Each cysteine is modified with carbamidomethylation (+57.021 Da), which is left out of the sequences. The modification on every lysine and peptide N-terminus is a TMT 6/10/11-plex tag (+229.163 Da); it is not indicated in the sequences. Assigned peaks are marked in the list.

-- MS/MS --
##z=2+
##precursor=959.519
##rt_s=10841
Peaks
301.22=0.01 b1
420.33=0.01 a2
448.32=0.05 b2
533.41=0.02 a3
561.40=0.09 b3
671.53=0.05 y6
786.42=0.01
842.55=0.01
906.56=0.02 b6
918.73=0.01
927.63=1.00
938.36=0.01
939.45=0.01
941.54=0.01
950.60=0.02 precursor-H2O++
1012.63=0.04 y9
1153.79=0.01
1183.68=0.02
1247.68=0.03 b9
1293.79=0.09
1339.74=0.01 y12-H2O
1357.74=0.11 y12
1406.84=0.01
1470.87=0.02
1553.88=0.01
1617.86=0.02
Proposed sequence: AFLPTM[+15.9949]PEDLLAQAR
Confidence: probable, 90%
Also possible: none in contention
Theoretical neutral mass: 1917.0233 Da
Matched intensity: 27%
Cleavages seen: 5 of 14
From protein: E3 ubiquitin-protein ligase RNF213 (RNF213, Q63HN8)
Precursor neutral mass: 1917.023 Da
Order not shown by the fragments: P4-M6, P7-D9, L10-R15

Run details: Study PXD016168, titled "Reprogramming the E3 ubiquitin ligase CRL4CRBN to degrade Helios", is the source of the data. This one is from Homo sapiens. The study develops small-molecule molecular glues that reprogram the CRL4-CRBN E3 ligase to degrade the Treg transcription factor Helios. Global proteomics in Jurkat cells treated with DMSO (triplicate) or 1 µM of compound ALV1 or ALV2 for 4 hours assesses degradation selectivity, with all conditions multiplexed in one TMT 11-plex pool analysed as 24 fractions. Sample details: run type: fraction series; strain: Jurkat; material: cells; health: T-cell acute lymphoblastic leukemia cell line; time: 4 hours; tmt channels: vehicle (DMSO) x3, ALV1 1 µM, ALV2 1 µM; fraction: 16. Digested with trypsin. Peptides were fragmented with CID and the spectra were recorded on Orbitrap Fusion Lumos. Expect fragment mass errors of up to 0.5 m/z.